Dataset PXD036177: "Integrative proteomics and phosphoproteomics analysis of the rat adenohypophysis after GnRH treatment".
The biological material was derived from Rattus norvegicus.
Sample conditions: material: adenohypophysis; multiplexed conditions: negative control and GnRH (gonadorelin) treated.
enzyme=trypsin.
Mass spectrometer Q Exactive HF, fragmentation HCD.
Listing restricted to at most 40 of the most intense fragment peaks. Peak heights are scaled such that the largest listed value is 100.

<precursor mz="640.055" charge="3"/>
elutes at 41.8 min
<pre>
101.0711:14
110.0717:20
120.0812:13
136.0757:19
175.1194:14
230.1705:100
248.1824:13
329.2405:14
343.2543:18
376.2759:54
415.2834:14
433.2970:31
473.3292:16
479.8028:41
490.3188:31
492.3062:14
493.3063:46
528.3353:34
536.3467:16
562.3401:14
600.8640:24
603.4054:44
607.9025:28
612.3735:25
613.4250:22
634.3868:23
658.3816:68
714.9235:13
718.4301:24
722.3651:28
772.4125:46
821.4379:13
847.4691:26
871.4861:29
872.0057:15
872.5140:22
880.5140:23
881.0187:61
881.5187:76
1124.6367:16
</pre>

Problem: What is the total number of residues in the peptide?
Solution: Its length is 10 residues.

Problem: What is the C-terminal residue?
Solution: K = lysine.

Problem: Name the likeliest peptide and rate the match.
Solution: (tmt)-IK(tmt)EELEDLNK(tmt) 0.99

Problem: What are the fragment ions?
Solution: y1 (376.2759); y2 (490.3188); y3 (603.4054); y4 (718.4301); y5 (847.4691); b1 (343.2543); b3^2 (415.2834); b4^2 (479.8028); b5^2 (536.3467); b6^2 (600.8640); b7^2 (658.3816); b8^2 (714.9235); p-17^3 (634.3868); whole tag (230.1705)

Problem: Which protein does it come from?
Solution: Syntaxin-2 (Stx2, P50279), residues 72 to 81.

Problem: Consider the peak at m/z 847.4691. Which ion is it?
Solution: Assignment for m/z 847.4691: y5, i.e. the last 5 residues (EDLNK), charge 1+.

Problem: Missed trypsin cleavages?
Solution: Total missed: 1 (after K2).

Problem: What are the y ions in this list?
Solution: y1, y2, y3, y4 and y5.